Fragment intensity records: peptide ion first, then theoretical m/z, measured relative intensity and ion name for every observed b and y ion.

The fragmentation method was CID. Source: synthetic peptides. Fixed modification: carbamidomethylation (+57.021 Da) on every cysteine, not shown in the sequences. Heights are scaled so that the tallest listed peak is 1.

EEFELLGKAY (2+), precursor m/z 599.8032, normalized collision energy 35
'182.081','0.15' = y1; '253.118','0.24' = y2; '259.092','0.04' = b2; '276.163','0.01' = y5^2;
'381.213','0.10' = y3; '397.226','0.01' = y7^2; '406.161','0.02' = b3; '438.235','1.00' = y4;
'470.761','0.05' = y8^2; '473.748','0.02' = b8^2; '509.266','0.12' = b9^2; '535.203','0.05' = b4;
'535.282','0.05' = y9^2; '551.319','0.47' = y5; '648.288','0.10' = b5; '664.403','0.22' = y6;
'761.372','0.33' = b6; '793.445','0.10' = y7; '818.393','0.09' = b7; '940.514','0.14' = y8;
'946.488','0.36' = b8; '1017.525','0.50' = b9; '1069.556','0.01' = y9

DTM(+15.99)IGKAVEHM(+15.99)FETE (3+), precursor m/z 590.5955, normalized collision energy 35
'217.082','0.02' = b2; '249.108','0.09' = y2; '364.117','0.02' = b3; '367.181','0.01' = b7^2;
'378.151','0.01' = y3; '405.160','0.01' = y6^2; '416.715','0.01' = b8^2; '477.201','0.03' = b4;
'481.237','0.02' = b9^2; '519.216','0.11' = y8^2; '525.219','0.02' = y4; '534.223','0.04' = b5;
'549.766','0.03' = b10^2; '618.782','0.01' = y10^2; '623.284','0.02' = b11^2; '647.293','0.05' = y11^2;
'662.318','0.01' = b6; '672.255','0.02' = y5; '696.818','0.08' = b12^2; '703.835','0.03' = y12^2;
'733.355','0.02' = b7; '761.339','0.71' = b13^2; '777.352','0.13' = y13^2; '809.313','0.01' = y6;
'811.863','1.00' = b14^2; '827.876','0.02' = y14^2; '832.423','0.01' = b8; '938.356','0.01' = y7;
'961.466','0.01' = b9; '1037.424','0.01' = y8; '1098.525','0.01' = b10; '1108.462','0.01' = y9;
'1245.560','0.01' = b11

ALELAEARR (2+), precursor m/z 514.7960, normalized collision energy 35
'175.119','0.90' = y1; '185.128','0.32' = b2; '314.171','0.73' = b3; '331.220','1.00' = y2;
'358.214','0.71' = y6^2; '402.257','0.69' = y3; '422.735','0.23' = y7^2; '427.255','0.16' = b4;
'427.740','0.16' = b8^2; '479.277','0.21' = y8^2; '498.292','0.43' = b5; '531.300','0.09' = y4;
'602.337','0.34' = y5; '627.335','0.46' = b6; '698.372','0.69' = b7; '715.421','0.21' = y6;
'844.464','0.08' = y7; '854.473','0.99' = b8

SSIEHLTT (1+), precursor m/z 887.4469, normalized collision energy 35
'288.155','0.01' = b3; '334.197','0.01' = y3; '417.198','0.01' = b4; '471.256','0.07' = y4;
'554.257','0.25' = b5; '600.299','0.04' = y5; '667.341','1.00' = b6; '713.383','0.02' = y6;
'768.389','0.59' = b7; '800.415','0.01' = y7

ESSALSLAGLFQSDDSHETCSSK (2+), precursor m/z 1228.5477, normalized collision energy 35
'375.151','0.01' = b4; '481.208','0.06' = y4; '488.235','0.02' = b5; '575.267','0.02' = b6;
'582.255','0.17' = y5; '626.741','0.01' = y11^2; '688.351','0.02' = b7; '690.770','0.01' = y12^2;
'711.298','0.12' = y6; '759.388','0.04' = b8; '764.304','0.02' = y13^2; '816.410','0.04' = b9;
'820.846','0.01' = y14^2; '848.357','0.11' = y7; '849.357','0.11' = y15^2; '873.402','0.01' = b17^2;
'884.876','0.10' = y16^2; '929.494','0.08' = b10; '935.389','0.49' = y8; '941.418','0.14' = y17^2;
'984.934','0.36' = y18^2; '988.448','0.01' = b19^2; '1041.476','0.18' = y19^2; '1050.416','0.33' = y9;
'1068.463','0.02' = b20^2; '1076.562','0.14' = b11; '1076.994','0.14' = y20^2; '1111.979','0.05' = b21^2;
'1120.510','0.13' = y21^2; '1155.495','0.05' = b22^2; '1164.026','0.10' = y22^2; '1165.443','0.20' = y10;
'1204.621','0.09' = b12; '1252.475','0.56' = y11; '1291.653','0.02' = b13; '1380.533','0.33' = y12;
'1406.680','0.03' = b14; '1521.707','0.07' = b15; '1527.602','0.94' = y13; '1608.739','0.03' = b16;
'1640.686','0.20' = y14; '1697.707','1.00' = y15; '1745.798','0.08' = b17; '1768.744','0.55' = y16;
'1874.840','0.13' = b18; '1881.828','0.10' = y17; '1968.860','0.18' = y18; '1975.888','0.04' = b19